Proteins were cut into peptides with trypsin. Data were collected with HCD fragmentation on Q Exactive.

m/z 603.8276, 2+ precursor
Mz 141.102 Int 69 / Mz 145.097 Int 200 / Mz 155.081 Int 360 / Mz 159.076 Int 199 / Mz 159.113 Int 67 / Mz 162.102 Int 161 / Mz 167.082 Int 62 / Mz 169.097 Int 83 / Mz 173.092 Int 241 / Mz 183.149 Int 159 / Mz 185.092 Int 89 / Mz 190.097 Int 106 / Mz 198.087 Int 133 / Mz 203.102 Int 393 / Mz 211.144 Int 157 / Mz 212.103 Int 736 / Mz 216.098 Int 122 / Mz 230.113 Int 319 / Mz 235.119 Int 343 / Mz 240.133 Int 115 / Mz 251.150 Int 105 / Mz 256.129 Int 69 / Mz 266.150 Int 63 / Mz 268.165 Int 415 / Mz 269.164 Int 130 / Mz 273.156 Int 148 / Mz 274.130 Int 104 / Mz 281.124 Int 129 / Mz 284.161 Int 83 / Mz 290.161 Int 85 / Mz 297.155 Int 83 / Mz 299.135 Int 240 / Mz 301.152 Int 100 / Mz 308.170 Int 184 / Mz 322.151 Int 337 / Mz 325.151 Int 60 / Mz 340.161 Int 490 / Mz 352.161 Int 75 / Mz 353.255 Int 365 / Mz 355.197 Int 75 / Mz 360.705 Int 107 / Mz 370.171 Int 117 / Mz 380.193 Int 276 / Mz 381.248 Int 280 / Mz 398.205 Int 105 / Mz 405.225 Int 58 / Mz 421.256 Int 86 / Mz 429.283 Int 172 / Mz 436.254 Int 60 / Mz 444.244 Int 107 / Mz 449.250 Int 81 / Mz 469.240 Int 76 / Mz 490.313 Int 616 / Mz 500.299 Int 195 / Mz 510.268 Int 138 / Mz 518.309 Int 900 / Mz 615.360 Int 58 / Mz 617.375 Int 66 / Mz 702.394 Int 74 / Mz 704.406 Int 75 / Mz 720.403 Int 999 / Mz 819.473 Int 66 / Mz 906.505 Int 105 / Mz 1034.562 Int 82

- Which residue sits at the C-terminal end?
  Serine, written S.

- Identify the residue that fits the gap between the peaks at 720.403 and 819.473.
  A residue mass of 99.068, that of valine (V), matches the observed gap of 99.070.

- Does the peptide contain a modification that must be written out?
  No modification to report.

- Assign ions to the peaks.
  a2 145.097, b2-H2O 155.081, TG internal 159.076, b2 173.092, PL-CO internal 183.149, y2-H2O 185.092, GAS-H2O internal 198.087, y2 203.102, PL internal 211.144, b3-H2O 212.103, GAS internal 216.098, b3 230.113, HP internal 235.119, IH internal 251.150, SVP-H2O internal 266.150, PLG internal 268.165, a4 273.156, SVP internal 284.161, b4 301.152, GIH internal 308.170, y3-H2O 322.151, y3 340.161, ASVP internal 355.197, y7 2+ 360.705, b5-H2O 370.171, PLGI internal 381.248, GIHP internal 405.225, LGIH internal 421.256, b6-H2O 469.240, y5 510.268, PLGIH internal 518.309, PLGIHP internal 615.360, y7-H2O 702.394, y7 720.403, y8 819.473, y9 906.505, y11 1034.562

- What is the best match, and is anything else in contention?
  ATGASVPLGIHPS - 99%

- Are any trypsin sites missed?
  None present.

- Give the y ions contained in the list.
  y2, y3, y5, y7, y8, y9 and y11.

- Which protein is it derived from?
  KOW domain-containing protein (MMYC01_202025, A0A175WEX7), residues 94 to 106.